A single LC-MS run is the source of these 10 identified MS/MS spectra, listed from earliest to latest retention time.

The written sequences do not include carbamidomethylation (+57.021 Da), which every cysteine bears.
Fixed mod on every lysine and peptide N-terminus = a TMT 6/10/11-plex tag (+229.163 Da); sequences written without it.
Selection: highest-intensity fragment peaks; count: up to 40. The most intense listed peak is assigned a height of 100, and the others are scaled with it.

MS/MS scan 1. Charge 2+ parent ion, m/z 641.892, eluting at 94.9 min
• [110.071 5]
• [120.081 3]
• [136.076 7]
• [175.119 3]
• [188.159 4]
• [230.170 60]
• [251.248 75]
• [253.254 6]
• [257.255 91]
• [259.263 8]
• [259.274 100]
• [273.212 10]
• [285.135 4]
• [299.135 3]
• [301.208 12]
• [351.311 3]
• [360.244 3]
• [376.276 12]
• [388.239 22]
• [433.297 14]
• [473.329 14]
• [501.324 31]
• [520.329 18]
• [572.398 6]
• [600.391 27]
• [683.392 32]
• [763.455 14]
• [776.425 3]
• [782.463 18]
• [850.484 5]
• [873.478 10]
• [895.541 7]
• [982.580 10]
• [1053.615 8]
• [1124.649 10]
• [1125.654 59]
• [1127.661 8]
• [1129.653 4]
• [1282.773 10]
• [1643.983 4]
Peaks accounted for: 376.276 y1+ +K; 433.297 y2+ +G; 520.329 y3+ +S; 683.392 y4+ +Y; 782.463 y5+ +V; 895.541 y6+ +L; 982.580 y7+ +S; 301.208 b1+ +A; 388.239 b2+ +S; 501.324 b3+ +L; 600.391 b4+ +V; 763.455 b5+ +Y; 850.484 b6+ +S; 273.212 a1+; 360.244 a2+; 473.329 a3+; 572.398 a4+; 1282.773 precursor+; 136.076 Y immonium; 230.170 tag ion
Plausible peptides:
1. ASLVYSGK (prob. 99%)
Molecular formula: C53[13C]8H101N11[15N]2O16
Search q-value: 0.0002
From protein: Trans-1,2-dihydrobenzene-1,2-diol dehydrogenase (MGAL_10B091397, A0A8B6GTY8)

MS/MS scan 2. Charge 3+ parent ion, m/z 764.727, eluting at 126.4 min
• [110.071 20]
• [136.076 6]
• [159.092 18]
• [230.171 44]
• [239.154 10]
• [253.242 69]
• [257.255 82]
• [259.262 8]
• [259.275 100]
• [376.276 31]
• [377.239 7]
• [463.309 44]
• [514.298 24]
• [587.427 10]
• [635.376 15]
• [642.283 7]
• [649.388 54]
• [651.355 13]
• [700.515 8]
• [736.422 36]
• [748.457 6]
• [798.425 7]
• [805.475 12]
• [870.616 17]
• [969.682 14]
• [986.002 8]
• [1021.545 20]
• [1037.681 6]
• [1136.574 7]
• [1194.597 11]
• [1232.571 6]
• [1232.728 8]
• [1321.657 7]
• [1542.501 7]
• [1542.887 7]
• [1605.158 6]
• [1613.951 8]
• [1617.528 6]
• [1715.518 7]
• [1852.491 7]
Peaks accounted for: 376.276 y1+ +K; 635.376 y3+ +CV; 736.422 y4+ +T; 377.239 b1+ +F; 514.298 b2+ +H; 651.355 b3+ +H; 798.425 b4+ +F; 1232.571 b8+; 110.071 H immonium; 230.171 tag ion
Plausible peptides:
1. FHHFFGDDNPITCVK (prob. 99%)
Molecular formula: C100[13C]8H156N24[15N]2O27S
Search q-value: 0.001
From protein: Ribose-phosphate pyrophosphokinase (MGAL_10B001490, A0A8B6F652)

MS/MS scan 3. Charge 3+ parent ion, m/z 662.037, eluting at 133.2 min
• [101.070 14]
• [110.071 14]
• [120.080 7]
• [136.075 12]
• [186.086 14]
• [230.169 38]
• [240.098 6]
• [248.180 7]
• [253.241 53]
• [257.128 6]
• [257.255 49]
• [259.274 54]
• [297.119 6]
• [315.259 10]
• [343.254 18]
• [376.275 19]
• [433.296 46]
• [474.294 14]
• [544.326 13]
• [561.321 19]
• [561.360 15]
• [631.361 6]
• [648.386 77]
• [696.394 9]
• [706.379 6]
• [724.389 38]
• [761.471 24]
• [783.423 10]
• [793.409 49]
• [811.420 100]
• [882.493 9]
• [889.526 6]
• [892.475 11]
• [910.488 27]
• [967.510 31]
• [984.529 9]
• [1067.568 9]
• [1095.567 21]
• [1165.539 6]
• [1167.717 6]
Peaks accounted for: 376.275 y1+ +K; 433.296 y2+ +G; 561.360 y3+ +Q; 648.386 y4+ +S; 761.471 y5+ +L; 889.526 y6+ +Q; 343.254 b1+ +I; 474.294 b2+ +M; 561.321 b3+ +S; 724.389 b4+ +Y; 811.420 b5+ +S; 910.488 b6+ +V; 967.510 b7+ +G; 1095.567 b8+ +Q; 544.326 y3-NH3+; 631.361 y4-NH3+; 706.379 b4-H2O+; 793.409 b5-H2O+; 892.475 b6-H2O+; 315.259 a1+; 696.394 a4+; 783.423 a5+; 882.493 a6+; 1067.568 a8+; 186.086 GQ internal; 101.070 Q immonium; 136.075 Y immonium; 230.169 tag ion
Plausible peptides:
1. IMSYSVGQQLSQGK (prob. 99%)
Molecular formula: C81[13C]8H148N20[15N]2O26S
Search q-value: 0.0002
From protein: F-actin-capping protein subunit alpha (MGAL_10B035843, A0A8B6DYJ0)

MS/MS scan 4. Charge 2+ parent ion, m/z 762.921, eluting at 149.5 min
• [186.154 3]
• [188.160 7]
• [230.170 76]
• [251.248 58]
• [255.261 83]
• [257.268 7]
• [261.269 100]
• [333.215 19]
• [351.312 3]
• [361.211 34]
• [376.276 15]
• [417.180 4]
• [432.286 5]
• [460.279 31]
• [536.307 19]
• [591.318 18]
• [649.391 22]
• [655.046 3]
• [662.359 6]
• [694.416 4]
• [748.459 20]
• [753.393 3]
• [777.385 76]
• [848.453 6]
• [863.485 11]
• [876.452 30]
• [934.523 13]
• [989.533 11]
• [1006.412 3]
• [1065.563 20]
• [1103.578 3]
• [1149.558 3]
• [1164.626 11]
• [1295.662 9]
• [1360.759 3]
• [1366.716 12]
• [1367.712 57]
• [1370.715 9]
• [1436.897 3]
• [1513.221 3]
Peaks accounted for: 376.276 y1+ +K; 536.307 y2+ +C; 649.391 y3+ +L; 748.459 y4+ +V; 863.485 y5+ +D; 934.523 y6+ +A; 1065.563 y7+ +M; 1164.626 y8+ +V; 361.211 b1+ +M; 460.279 b2+ +V; 591.318 b3+ +M; 662.359 b4+ +A; 777.385 b5+ +D; 876.452 b6+ +V; 989.533 b7+ +L; 1149.558 b8+ +C; 333.215 a1+; 432.286 a2+; 848.453 a6+; 417.180 VMAD internal; 230.170 tag ion
Plausible peptides:
1. MVMADVLCK (prob. 99%)
Molecular formula: C60[13C]8H119N13[15N]2O17S3
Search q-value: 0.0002
From protein: Leucyl aminopeptidase (MGAL_10B063438, A0A8B6EFR5)

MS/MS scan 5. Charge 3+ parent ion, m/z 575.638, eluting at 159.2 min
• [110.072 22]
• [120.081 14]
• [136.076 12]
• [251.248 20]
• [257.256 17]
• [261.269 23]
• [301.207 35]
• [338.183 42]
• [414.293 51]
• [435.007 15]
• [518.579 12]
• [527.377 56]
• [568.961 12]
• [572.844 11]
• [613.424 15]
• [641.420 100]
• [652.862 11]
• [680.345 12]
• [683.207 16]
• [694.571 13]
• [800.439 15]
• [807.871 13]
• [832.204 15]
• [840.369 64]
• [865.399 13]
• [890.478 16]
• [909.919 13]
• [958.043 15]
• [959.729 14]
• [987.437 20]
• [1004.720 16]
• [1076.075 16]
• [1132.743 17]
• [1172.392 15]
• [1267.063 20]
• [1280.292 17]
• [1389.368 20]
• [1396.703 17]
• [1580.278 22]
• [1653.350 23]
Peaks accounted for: 338.183 y2+ +YR; 840.369 y6+; 987.437 y7+ +F; 301.207 b1+ +A; 414.293 b2+ +I; 527.377 b3+ +L; 641.420 b4+ +N; 613.424 a4+; 120.081 F immonium; 136.076 Y immonium
Plausible peptides:
1. AILNPFCQVDYR (prob. 99%)
Molecular formula: C75[13C]4H122N19[15N]O21S
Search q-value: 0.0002
From protein: Protein transport protein SEC23 (MGAL_10B000911, A0A8B6BZ28)

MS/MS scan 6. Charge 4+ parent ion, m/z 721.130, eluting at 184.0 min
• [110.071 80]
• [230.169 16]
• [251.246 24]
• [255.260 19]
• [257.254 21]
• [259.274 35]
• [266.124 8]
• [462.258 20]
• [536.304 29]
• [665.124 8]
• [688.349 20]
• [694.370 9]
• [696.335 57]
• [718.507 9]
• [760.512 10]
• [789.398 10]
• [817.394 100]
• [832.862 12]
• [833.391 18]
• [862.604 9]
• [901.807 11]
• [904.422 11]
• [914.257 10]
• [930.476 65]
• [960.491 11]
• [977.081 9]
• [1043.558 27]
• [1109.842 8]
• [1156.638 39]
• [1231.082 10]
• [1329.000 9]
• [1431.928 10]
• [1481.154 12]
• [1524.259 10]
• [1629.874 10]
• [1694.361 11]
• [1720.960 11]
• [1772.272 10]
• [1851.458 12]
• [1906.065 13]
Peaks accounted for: 536.304 y2+ +CK; 696.335 y3+ +C; 833.391 y4+ +H; 904.422 y5+ +A; 462.258 b2+ +MT; 688.349 b4+ +PE; 817.394 b5+ +E; 930.476 b6+ +L; 1043.558 b7+ +L; 1156.638 b8+ +L; 789.398 a5+; 266.124 HQ internal; 110.071 H immonium; 230.169 tag ion
Plausible peptides:
1. MTPEELLLHQIAMLQAHCCK (prob. 99%)
Molecular formula: C119[13C]8H211N31[15N]2O34S4
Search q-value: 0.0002
From protein: non-specific serine/threonine protein kinase (MGAL_10B009719, A0A8B6DTD9)

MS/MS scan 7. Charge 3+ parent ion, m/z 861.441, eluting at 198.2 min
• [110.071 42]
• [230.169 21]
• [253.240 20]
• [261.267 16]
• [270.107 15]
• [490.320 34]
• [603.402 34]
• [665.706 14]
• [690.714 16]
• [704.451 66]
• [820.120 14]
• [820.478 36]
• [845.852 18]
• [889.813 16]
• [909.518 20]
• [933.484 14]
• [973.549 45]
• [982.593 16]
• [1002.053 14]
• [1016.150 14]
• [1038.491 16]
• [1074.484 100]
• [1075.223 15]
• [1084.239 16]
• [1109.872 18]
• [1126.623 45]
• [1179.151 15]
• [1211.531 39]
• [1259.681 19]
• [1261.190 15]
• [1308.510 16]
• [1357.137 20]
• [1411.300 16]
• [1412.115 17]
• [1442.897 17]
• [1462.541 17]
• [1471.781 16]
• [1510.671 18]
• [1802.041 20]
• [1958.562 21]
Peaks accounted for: 1074.484 y8+; 1211.531 y9+ +H; 1510.671 y12+ +EGL; 490.320 b2+ +LF; 603.402 b3+ +I; 704.451 b4+ +T; 973.549 b7+ +PGD; 1038.491 y18-NH3++; 270.107 PGD internal; 110.071 H immonium; 230.169 tag ion
Plausible peptides:
1. LFITPGDVEGLHGVCCYFLR (prob. 90%)
Molecular formula: C115[13C]4H181N28[15N]O31S2
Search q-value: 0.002
From protein: Dynein heavy chain, axonemal (MGAL_10B085544, A0A8B6FT09)

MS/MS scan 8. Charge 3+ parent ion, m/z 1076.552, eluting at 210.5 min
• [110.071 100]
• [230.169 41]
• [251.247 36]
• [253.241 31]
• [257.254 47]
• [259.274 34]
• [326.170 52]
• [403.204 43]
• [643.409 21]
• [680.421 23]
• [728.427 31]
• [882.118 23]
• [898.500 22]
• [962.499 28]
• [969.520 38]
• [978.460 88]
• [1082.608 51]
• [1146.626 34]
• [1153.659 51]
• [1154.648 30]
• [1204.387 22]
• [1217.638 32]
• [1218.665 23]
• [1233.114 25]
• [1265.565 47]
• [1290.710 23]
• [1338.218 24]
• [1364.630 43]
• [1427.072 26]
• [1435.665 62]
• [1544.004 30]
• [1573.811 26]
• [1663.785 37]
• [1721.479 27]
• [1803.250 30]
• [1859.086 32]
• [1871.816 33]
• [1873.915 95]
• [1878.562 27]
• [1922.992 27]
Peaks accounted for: 403.204 y3+ +NNR; 978.460 y8+; 1265.565 y11+ +ATD; 1364.630 y12+ +V; 1435.665 y13+ +A; 1663.785 y15+ +DI; 1873.915 y17+ +PL; 728.427 b4+; 962.499 b6+ +M[+15.9949]S; 1146.626 b8+ +AL; 1217.638 b9+ +A; 898.500 b6-CH4SO+; 1082.608 b8-CH4SO+; 1153.659 b9-CH4SO+; 1290.710 b10-CH4SO+; 326.170 PLD internal; 110.071 H immonium; 230.169 tag ion
Plausible peptides:
1. LAWQM[+15.9949]SALAHPLDIAVATDAELFDNNR (prob. 90%)
Molecular formula: C140[13C]4H224N37[15N]O44S
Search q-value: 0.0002
From protein: Mitochondria-eating protein (MGAL_10B062351, A0A8B6E895)

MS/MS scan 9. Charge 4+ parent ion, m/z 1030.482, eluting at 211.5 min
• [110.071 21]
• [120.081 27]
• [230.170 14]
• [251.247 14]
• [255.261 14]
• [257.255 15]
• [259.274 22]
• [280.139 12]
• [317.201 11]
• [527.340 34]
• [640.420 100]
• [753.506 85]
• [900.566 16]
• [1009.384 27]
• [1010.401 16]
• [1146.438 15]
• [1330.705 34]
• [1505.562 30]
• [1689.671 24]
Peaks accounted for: 1009.384 y9+; 1146.438 y10+ +H; 1505.562 y13+ +MNN; 1689.671 y15+ +AI; 317.201 b1+ +S; 527.340 b3+ +PL; 640.420 b4+ +I; 753.506 b5+ +I; 900.566 b6+ +F; 1330.705 b10+; 280.139 AHA internal; 110.071 H immonium; 120.081 F immonium; 230.170 tag ion
Plausible peptides:
1. SPLIIFEDADLDTAAYWAHAAIMNNHGQNCCAGSR (prob. 90%)
Molecular formula: C174[13C]4H269N50[15N]O56S3
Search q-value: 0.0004
From protein: Omega-crystallin (MGAL_10B070892, A0A8B6GTS1)

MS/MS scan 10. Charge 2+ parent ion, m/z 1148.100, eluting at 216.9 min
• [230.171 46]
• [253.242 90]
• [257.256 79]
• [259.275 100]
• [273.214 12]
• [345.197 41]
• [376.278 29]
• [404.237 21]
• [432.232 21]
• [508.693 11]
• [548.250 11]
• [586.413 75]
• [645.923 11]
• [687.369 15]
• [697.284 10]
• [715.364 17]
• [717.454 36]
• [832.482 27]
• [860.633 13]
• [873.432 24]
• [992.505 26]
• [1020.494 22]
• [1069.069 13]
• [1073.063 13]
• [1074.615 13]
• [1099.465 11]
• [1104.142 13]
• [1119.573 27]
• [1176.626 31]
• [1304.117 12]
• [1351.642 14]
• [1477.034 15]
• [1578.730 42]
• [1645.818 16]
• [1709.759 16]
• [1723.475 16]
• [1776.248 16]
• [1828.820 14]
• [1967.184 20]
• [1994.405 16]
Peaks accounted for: 376.278 y1+ +K; 586.413 y3+ +PL; 717.454 y4+ +M; 832.482 y5+ +D; 1176.626 y8+ +GTW; 345.197 b1+ +D; 432.232 b2+ +S; 715.364 b4+ +PW; 873.432 b6+ +GT; 1020.494 b7+ +F; 1119.573 b8+ +V; 1578.730 b12+; 1709.759 b13+ +M; 404.237 a2+; 687.369 a4+; 992.505 a7+; 230.171 tag ion
Plausible peptides:
1. DSPWGTFVGTWDMPLK (prob. 99%)
Molecular formula: C102[13C]8H161N21[15N]2O28S
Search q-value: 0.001
From protein: Cilia- and flagella-associated protein 126 (MGAL_10B037626, A0A8B6HJY0)

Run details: Organism(s): Mytilus galloprovincialis. Mediterranean mussels were exposed for 7 and 28 days to seawater (control), an acetone solvent control, or 10 µg/L of the flame retardant TDCPP, and their gill proteomes were compared. Gill protein pools from the six treatments were labelled with TMT 6-plex, with one pool per treatment in each of three multiplexed experiments. Each experiment was split into eight high-pH reversed-phase fractions. Conditions of this sample: run type: fraction series; material: gills; mixed conditions: control, solvent control (acetone) and TDCPP 10 µg/L at 7 and 28 days; extract: high pH reversed-phase peptide fraction; fraction: fraction 7. enzyme=trypsin. Data acquired on LTQ Orbitrap Elite.